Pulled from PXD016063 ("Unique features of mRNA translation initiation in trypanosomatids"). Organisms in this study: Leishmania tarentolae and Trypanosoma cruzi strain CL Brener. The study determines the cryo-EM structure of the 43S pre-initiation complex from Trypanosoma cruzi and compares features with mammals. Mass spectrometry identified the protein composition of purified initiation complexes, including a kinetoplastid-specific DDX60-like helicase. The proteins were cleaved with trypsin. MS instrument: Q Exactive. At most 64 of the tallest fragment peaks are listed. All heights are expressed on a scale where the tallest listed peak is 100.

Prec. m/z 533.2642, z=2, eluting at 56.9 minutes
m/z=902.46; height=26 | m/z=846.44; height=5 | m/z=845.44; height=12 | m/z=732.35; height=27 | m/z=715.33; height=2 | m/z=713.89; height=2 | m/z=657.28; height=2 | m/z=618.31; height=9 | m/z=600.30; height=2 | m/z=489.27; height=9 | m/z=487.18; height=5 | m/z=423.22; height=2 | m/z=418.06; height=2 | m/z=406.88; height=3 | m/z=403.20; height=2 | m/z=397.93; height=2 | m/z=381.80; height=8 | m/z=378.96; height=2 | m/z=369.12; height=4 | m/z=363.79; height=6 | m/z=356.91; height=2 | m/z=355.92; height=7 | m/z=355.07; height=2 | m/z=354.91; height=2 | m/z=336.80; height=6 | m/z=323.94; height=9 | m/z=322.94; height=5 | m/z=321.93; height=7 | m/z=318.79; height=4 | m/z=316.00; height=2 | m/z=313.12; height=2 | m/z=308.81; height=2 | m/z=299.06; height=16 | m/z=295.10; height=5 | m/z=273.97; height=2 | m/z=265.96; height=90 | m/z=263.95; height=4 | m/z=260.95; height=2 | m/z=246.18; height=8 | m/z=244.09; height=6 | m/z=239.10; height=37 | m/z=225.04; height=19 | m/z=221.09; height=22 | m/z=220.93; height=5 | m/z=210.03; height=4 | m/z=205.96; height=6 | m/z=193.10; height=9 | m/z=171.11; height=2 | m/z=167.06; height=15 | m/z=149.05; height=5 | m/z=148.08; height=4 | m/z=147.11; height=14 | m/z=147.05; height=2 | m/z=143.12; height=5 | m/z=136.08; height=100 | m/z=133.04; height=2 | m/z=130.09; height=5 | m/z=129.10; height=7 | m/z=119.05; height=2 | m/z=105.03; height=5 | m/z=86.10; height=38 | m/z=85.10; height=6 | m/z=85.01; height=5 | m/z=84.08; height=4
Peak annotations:
136.08,immonium Y
86.10,immonium L/I
732.35,y6
902.46,y8
221.09,b2
147.11,y1
845.44,y7
193.10,a2
489.27,y4
618.31,y5
246.18,y2
129.10,y1-H2O
244.09,internal-NE
143.12,internal-GL-CO
487.18,internal-NENE
130.09,y1-NH3
84.08,immonium K-NH3
715.33,y6-NH3
171.11,internal-GL
600.30,y5-H2O
423.22,y7^2
Assignment: YGLNENEVK (0.99)
Formula: C46H72N12O17
Calculated monoisotopic mass: 1064.5138 Da
Error: +0.0 ppm
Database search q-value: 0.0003
Precursor neutral mass: 1064.514 Da